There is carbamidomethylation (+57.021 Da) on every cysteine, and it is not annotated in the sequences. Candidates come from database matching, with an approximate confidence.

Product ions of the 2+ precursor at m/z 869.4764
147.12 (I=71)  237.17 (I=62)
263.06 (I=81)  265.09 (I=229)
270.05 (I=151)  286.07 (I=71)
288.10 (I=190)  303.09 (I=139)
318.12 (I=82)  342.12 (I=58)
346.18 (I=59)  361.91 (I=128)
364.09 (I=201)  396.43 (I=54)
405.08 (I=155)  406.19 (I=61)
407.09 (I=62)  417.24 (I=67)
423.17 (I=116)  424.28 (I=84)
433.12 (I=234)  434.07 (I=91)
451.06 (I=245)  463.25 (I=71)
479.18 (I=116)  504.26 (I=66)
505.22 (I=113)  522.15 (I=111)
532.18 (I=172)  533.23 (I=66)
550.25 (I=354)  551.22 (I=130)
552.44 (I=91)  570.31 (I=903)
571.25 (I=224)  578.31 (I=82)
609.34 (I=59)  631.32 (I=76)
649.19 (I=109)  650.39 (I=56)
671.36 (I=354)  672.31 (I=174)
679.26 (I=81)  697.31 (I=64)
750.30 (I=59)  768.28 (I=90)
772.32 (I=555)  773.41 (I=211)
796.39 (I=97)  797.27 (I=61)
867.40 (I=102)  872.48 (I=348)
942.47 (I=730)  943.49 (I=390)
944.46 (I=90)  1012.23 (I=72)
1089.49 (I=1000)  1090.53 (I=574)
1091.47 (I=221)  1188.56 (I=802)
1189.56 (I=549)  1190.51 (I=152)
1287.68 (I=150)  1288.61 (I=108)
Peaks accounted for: y1 +K at 147.12; y3 +GV at 303.09; y6 +PGI at 570.31; y7 +T at 671.36; y8 +T at 772.32; y10 +AV at 942.47; y11 +F at 1089.49; y12 +V at 1188.56; y13 +V at 1287.68; b3 +ADT at 288.10; b4 +Y at 451.06; b5 +V at 550.25; b6 +V at 649.19; b7 +F at 796.39; b8 +A at 867.40; y3-NH3 at 286.07; b3-H2O at 270.05; b4-H2O at 433.12; b5-H2O at 532.18; b6-H2O at 631.32; a4 at 423.17; a5 at 522.15; a7 at 768.28; b4-H2O iso1 at 434.07; b5-H2O iso1 at 533.23; b5 iso1 at 551.22; y6 iso1 at 571.25; y7 iso1 at 672.31; y8 iso1 at 773.41; b7 iso1 at 797.27; y10 iso1 at 943.49; y11 iso1 at 1090.53; y12 iso1 at 1189.56; y13 iso1 at 1288.61
Candidate: ADTYVVFAVTTPGIGVK
Confidence: confident, 99%
Competing matches: -
Precursor mass error: +1.9 ppm
Explained intensity: 75%
Bond coverage: 11 of 16
Protein: Rubredoxin (HMPREF0389_01462, D6GTM4)
Location: 163-179
Protein's organism: Filifactor alocis
Neutral mass: 1736.938 Da
Order not shown by the fragments: A1-T3, P12-I14, G15-V16

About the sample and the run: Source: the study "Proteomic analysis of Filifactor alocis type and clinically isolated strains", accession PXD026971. The sample comes from Filifactor alocis. The study compares the whole proteomes of a Filifactor alocis reference strain and nine clinical oral isolates by label-free quantification, in triplicate cultures per strain. Strains carrying the RTX toxin gene ftxA are compared with strains lacking it. The sample: material: cells; medium: fastidious anaerobe agar; time: 3 days; extract: tryptic digest (PreOmics iST). The protease here was trypsin. Precursors were fragmented using HCD; instrument: Orbitrap Fusion. Fragment masses are of low resolution, good to about 0.5 m/z.